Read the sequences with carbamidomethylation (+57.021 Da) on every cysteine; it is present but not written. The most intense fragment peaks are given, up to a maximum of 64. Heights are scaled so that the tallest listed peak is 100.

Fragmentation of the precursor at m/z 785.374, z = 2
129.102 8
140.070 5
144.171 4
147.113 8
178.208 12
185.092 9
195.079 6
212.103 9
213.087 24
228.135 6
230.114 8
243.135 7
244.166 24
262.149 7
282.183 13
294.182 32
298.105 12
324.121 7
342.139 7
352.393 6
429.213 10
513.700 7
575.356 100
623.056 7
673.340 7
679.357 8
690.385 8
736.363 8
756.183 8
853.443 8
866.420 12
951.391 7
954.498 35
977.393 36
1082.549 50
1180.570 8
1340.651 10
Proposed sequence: QTEEGATYDPALFK
Est. probability: 99%
Competing matches: none
Modified residues: none; Molecular formula: C70H104N16O25; Share of listed intensity explained: 64%; Bond coverage: 8 of 13; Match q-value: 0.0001
Fragment matches: y5 (575.356) | y10 (1082.549) | b9-H2O (977.393) | y8 (954.498) | y2 (294.182) | b2-NH3 (213.087) | int PAL (282.183) | y12 (1340.651) | b2-H2O (212.103) | y6 (690.385) | b2 (230.114) | y1 (147.113) | y7 (853.443) | y1-H2O (129.102)

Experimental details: Species listed for the study: Spodoptera frugiperda and Trichoplusia ni. The sample: strain: High Five; material: cells; extract: tryptic peptides, high pH reversed-phase prefractionated; method: MaxQuant Andromeda peak list, HCD FTMS. Digestion of the proteins employed trypsin. Multiply charged fragments may be listed at their singly charged m/z, since the data were charge-deconvoluted.